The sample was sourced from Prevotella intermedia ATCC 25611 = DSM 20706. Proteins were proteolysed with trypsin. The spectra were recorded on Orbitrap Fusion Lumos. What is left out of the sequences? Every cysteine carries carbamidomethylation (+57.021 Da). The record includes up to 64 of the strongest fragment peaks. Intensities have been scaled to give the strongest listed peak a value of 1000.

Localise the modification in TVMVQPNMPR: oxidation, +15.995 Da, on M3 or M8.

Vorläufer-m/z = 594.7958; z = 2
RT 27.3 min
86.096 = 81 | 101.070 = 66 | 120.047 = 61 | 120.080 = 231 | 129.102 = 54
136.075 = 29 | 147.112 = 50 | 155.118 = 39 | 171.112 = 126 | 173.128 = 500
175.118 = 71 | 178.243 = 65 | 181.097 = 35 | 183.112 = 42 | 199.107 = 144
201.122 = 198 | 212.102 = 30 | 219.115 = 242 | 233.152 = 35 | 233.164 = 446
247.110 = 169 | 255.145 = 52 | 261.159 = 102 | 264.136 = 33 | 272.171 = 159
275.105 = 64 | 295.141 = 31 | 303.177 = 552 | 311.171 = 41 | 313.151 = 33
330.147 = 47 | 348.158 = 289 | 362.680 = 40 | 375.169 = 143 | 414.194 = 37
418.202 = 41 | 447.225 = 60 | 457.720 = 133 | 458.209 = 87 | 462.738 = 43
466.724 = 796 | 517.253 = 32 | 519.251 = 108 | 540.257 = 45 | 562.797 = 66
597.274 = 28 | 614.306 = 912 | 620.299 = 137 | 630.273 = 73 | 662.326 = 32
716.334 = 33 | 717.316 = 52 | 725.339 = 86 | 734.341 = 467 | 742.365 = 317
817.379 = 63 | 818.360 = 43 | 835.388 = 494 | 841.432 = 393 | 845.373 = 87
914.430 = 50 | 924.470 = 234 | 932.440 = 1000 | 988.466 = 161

The answer is M3, corresponding to TVM[Oxidation]VQPNMPR. A fit to y5 at 614.306, y6 at 742.365 and y7 at 841.432 is obtained with M3 and not with M8.

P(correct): 99%
Labelled peaks: 101.070 Q immonium, 173.128 a2, 175.118 y1, 183.112 b2-H2O, 201.122 b2, 255.145 y2-NH3, 272.171 y2, 330.147 b3-H2O, 348.158 b3, 375.169 internal M[Oxidation]VQ, 447.225 b4, 517.253 y4, 562.797 precursor-CH4SO++, 597.274 y5-NH3, 614.306 y5, 725.339 y6-NH3, 742.365 y6, 841.432 y7, 924.470 y8-CH4SO, 988.466 y8